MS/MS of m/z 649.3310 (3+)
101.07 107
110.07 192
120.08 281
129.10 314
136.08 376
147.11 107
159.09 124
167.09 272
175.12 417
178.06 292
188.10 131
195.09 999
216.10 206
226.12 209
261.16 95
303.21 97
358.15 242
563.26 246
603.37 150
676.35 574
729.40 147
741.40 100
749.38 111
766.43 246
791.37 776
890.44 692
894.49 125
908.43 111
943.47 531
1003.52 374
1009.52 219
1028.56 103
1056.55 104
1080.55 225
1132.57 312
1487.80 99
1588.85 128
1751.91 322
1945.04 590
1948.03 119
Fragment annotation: imm(H) = 110.07 | imm(Y) = 136.08 | a2 = 167.09 | y1 = 175.12 | b2 = 195.09 | b3 = 358.15 | y4 = 563.26 | y5 = 676.35 | y6 = 791.37 | y7 = 890.44 | b8 = 943.47 | y8 = 1003.52 | a9 = 1028.56 | b9 = 1056.55 | y9 = 1132.57 | y12 = 1487.80 | y13 = 1588.85 | y14 = 1751.91
Best candidate: GHYTIGK[Carbamidomethyl]EIVDLC[Carbamidomethyl]LDR
Conf.: 70%
Runners-up: something unlisted (30%)
Precursor neutral mass: 1944.971 Da

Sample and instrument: Organism of origin: Trypanosoma brucei. Experimental condition: material: cells; time: bloodstream form. Protease used: trypsin. Instrument of acquisition: Q Exactive. Peaks come from MaxQuant's processed lists, in which most multiply charged fragments are given as 1+.